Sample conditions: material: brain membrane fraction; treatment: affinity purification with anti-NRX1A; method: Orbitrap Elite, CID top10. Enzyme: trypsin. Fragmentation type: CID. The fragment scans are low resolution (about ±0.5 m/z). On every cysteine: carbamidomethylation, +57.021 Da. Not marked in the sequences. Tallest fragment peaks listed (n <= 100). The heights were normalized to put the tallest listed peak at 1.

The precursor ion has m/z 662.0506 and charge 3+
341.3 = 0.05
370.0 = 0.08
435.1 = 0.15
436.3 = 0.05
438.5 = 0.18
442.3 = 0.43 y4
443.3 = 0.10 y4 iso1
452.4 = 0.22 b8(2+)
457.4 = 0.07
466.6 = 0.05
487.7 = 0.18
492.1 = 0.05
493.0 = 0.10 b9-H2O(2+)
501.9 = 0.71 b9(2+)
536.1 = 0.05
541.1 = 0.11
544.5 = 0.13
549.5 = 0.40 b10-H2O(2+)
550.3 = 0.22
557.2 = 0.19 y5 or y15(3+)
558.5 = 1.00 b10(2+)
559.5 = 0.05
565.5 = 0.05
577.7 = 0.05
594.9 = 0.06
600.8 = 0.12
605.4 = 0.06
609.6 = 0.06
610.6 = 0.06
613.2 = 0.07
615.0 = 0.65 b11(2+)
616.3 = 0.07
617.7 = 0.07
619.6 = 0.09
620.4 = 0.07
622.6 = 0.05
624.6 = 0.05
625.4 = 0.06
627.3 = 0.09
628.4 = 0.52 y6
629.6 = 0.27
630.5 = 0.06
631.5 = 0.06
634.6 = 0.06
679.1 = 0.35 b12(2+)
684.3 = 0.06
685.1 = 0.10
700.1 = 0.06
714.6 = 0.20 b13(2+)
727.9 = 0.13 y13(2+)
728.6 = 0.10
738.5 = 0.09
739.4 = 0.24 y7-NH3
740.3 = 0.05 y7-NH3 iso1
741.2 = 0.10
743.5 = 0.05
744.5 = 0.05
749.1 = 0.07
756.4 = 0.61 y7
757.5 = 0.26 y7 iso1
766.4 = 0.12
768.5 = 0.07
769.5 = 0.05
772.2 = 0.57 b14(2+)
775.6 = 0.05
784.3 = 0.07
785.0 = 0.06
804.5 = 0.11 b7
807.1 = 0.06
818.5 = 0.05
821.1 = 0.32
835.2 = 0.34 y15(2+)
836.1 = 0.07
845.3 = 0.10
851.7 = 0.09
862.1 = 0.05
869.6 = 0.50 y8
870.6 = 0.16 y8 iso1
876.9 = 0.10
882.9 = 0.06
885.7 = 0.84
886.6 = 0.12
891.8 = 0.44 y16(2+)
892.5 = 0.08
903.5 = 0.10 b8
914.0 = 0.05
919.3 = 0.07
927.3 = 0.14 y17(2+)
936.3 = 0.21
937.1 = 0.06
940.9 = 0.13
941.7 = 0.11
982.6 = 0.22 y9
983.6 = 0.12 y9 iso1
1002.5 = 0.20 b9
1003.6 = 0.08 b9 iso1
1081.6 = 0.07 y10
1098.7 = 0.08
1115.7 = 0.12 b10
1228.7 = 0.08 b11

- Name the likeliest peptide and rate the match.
  MALTLHHVVLLQADPVVK
Match probability: 0.99